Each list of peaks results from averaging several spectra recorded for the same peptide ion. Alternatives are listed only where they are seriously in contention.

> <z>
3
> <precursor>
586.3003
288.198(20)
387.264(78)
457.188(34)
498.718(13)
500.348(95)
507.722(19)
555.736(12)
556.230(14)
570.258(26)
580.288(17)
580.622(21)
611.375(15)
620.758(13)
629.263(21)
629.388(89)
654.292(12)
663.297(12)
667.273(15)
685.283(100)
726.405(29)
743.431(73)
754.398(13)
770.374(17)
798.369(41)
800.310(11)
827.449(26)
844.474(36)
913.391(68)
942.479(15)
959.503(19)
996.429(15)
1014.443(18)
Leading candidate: FGHDIDLDTNELVLR (near certain, 99%)
Mods: none; Formula: C77H121N21O26; Theoretical neutral mass: 1755.8792 Da; Intensity explained: 91%; Order taken from the database: F1-I5, L14-R15
Assignments:
288.198: y2
387.264: y3
498.718: b9-H2O(2+)
500.348: y4
507.722: b9(2+)
555.736: b10-H2O(2+)
556.230: b10-NH3(2+)
570.258: b5
580.288: parent-H2O(3+)
580.622: parent-NH3(3+)
611.375: y5-H2O
629.263: b11(2+)
629.388: y5
667.273: b6-H2O
685.283: b6
726.405: y6-NH3
743.431: y6
770.374: a7
798.369: b7
827.449: y7-NH3
844.474: y7
913.391: b8
942.479: y8-NH3
959.503: y8
996.429: b9-H2O
1014.443: b9

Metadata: Taxonomy: Zea mays. These are CID spectra.